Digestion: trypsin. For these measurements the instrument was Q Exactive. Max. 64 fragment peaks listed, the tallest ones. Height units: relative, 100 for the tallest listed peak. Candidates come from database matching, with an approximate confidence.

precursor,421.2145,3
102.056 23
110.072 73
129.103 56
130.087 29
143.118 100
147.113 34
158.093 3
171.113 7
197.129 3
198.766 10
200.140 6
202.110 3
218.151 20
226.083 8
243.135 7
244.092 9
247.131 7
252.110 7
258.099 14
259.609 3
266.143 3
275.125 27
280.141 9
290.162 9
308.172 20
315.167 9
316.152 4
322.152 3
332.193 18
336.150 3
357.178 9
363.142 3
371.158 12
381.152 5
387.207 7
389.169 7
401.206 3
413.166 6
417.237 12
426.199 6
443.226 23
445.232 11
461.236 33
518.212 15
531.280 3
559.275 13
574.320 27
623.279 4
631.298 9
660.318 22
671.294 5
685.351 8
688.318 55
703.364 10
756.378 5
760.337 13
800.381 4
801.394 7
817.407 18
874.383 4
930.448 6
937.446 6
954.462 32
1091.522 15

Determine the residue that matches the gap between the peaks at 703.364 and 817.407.
Difference 114.043, in line with asparagine (N) (residue mass 114.043).

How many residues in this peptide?
11 residues in total.

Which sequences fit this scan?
{"GIHHNELENAK": "99%"}

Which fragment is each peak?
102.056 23 immonium E
110.072 73 immonium H
129.103 56 y1-H2O
130.087 29 y1-NH3
143.118 100 a2
147.113 34 y1
158.093 3 ?
171.113 7 b2
197.129 3 ?
198.766 10 ?
200.140 6 y2-H2O
202.110 3 ?
218.151 20 y2
226.083 8 int. NE-H2O
243.135 7 int. EL
244.092 9 int. NE
247.131 7 int. HH-CO
252.110 7 int. HN
258.099 14 ?
259.609 3 ?
266.143 3 ?
275.125 27 int. HH
280.141 9 b5++
290.162 9 b3-H2O
308.172 20 b3
315.167 9 y3-NH3
316.152 4 ?
322.152 3 ?
332.193 18 y3
336.150 3 b6-NH3++
357.178 9 int. NEL
363.142 3 int. HNE-H2O
371.158 12 ?
381.152 5 int. HNE
387.207 7 ?
389.169 7 int. HHN
401.206 3 b7++
413.166 6 ?
417.237 12 a4
426.199 6 ?
443.226 23 y4-H2O
445.232 11 b4
461.236 33 y4
518.212 15 int. HHNE
531.280 3 a5
559.275 13 b5
574.320 27 y5
623.279 4 ?
631.298 9 ?
660.318 22 a6
671.294 5 b6-NH3
685.351 8 y6-H2O
688.318 55 b6
703.364 10 y6
756.378 5 ?
760.337 13 ?
800.381 4 y7-NH3
801.394 7 ?
817.407 18 y7
874.383 4 ?
930.448 6 b8
937.446 6 y8-NH3
954.462 32 y8
1091.522 15 y9

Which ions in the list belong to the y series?
y1, y2, y3, y4, y5, y6, y7, y8 and y9.